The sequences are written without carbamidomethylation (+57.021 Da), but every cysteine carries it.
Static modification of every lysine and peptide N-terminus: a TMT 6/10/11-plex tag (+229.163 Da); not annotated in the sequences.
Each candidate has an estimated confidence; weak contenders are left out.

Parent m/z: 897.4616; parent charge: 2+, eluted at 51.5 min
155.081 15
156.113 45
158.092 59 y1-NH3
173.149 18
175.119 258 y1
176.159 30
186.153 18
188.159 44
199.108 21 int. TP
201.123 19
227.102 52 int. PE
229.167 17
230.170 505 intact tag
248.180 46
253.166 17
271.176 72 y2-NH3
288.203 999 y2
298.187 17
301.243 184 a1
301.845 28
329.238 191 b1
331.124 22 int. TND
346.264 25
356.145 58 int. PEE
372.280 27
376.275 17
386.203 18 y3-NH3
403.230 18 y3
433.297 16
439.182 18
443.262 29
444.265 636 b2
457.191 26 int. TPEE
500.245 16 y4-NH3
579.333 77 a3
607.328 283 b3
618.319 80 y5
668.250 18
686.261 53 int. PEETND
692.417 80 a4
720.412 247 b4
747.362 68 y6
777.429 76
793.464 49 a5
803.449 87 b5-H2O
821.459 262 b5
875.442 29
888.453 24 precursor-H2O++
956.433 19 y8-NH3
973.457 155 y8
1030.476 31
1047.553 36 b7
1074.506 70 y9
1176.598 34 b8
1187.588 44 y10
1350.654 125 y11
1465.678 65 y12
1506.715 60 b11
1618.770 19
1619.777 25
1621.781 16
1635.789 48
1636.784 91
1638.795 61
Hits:
  VDYLTPEETNDLR: almost certain, 99%
Modified residues: only the fixed ones
Formula: C75[13C]4H125N18[15N]O28
Explained intensity: 85%
Source protein: Hemocyanin type 1 (A0A7R6RYX0)
Position in protein: 859-871

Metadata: Origin (species): Haliotis discus hannai. The protease here was trypsin. Acquisition details: instrument LTQ FT, fragmentation HCD.